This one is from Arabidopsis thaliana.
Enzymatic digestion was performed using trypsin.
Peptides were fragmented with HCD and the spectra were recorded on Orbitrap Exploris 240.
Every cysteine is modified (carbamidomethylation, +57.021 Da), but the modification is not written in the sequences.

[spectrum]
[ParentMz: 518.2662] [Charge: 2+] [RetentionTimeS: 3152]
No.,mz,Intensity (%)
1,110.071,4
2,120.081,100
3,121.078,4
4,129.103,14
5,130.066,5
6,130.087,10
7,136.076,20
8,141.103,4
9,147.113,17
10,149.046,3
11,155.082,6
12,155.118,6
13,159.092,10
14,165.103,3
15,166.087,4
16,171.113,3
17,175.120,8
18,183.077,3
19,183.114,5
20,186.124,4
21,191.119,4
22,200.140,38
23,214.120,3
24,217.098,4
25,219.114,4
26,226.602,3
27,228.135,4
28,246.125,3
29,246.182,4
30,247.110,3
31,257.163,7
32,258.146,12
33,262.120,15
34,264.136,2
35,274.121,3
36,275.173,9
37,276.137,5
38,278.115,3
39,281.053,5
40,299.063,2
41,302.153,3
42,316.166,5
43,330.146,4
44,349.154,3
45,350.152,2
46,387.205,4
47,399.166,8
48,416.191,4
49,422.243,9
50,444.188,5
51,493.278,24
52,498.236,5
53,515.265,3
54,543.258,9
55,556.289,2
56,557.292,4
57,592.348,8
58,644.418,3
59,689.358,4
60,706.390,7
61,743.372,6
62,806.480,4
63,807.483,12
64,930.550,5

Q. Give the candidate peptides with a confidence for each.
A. [-17.0265]-QAFNVAFQK (0.99)

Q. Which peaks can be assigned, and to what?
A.
immonium F 120.081
y4 493.278
y1 147.113
FN internal 262.120
y1-H2O 129.103
y2-NH3 258.146
y1-NH3 130.087
y3 422.243
b5 543.258
y2 275.173
y5 592.348
y2-H2O 257.163
y6 706.390
a2 155.082
FQ internal 276.137
b4 444.188
y6-NH3 689.358
NV-CO internal 186.124
AF-CO internal 191.119
AF internal 219.114
b3 330.146
a3 302.153
NV internal 214.120
a5 515.265
VA internal 171.113
b2 183.077

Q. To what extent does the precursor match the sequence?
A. The theoretical m/z is 518.2665, which gives an error of -0.7 ppm.